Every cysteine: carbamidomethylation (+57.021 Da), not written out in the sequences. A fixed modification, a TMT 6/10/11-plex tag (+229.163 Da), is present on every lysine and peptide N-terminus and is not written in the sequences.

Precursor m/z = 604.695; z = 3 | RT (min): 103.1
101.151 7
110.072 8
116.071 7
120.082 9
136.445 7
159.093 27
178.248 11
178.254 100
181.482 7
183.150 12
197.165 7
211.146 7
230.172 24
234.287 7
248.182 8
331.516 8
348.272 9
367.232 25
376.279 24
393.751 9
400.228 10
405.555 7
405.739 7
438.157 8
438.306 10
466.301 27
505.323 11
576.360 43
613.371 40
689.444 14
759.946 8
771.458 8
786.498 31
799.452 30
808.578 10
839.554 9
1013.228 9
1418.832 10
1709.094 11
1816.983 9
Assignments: 110.072 imm. H, 120.082 imm. F, 159.093 imm. W, 183.150 PL-CO internal, 211.146 PL internal, 230.172 intact tag, 367.232 b1+, 376.279 y1+, 393.751 y5++, 400.228 b4++, 438.306 a2+, 466.301 b2+, 505.323 y2+, 576.360 y3+, 613.371 b3+, 689.444 y4+, 771.458 a4+, 786.498 y5+, 799.452 b4+
First choice: HVFWLNPLAEK
Reliability: 99%
Elemental formula: C82[13C]8H136N18[15N]2O19
Calculated mass: 1811.0500 Da
Share of listed intensity explained: 58%
Protein match: VWA containing CoxE family protein (Dhaf_2760, B8FWH3)
Neutral mass: 1811.063 Da
Order not shown by the fragments: L5-N6

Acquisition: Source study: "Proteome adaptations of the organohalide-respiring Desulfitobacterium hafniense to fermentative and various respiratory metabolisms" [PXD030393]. Origin (species): Desulfitobacterium hafniense DCB-2. Conditions of this sample: strain: DCB-2; material: cells; extract: OFF-Gel peptide fraction; fraction: 09. The digest was prepared with trypsin. Fragmentation by HCD; spectra measured on Orbitrap Fusion Lumos.